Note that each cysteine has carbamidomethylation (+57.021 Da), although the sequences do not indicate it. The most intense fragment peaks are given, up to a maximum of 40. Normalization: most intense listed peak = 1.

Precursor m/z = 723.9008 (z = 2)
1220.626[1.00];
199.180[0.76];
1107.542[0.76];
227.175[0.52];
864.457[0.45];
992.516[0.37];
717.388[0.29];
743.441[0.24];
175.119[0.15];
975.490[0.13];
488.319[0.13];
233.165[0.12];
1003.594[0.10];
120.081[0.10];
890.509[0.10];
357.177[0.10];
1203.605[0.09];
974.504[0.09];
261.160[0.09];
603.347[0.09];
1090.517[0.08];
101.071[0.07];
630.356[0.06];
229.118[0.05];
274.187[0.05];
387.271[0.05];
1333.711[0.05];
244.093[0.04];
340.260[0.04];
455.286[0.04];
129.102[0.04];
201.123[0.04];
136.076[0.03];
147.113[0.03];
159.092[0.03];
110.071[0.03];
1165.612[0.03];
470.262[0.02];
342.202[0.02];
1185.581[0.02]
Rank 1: LILDQFNDTLVR (secure, 99%)
Calculated monoisotopic mass: 1445.7878 Da | Bonds covered: 11 of 11 | Neutral mass: 1445.787 Da
Peak labels: 1220.626: y10, 199.180: a2, 1107.542: y9, 227.175: b2, 864.457: y7, 992.516: y8, 717.388: y6, 175.119: y1, 975.490: y8-NH3, 488.319: y4, 120.081: imm. F, 357.177: internal LDQ, 1203.605: y10-NH3, 974.504: y8-H2O, 603.347: y5, 1090.517: y9-NH3, 101.071: imm. Q, 229.118: internal LD, 274.187: y2, 387.271: y3, 1333.711: y11, 244.093: internal DQ, 340.260: b3, 455.286: b4, 201.123: internal LD-CO, 470.262: internal ILDQ, 342.202: internal ILD

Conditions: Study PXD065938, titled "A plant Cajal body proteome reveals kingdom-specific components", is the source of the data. The analysed material came from Nicotiana benthamiana. The protease here was trypsin. These are deconvoluted peaks, so an ion of higher charge, the precursor included, can appear at its 1+ m/z.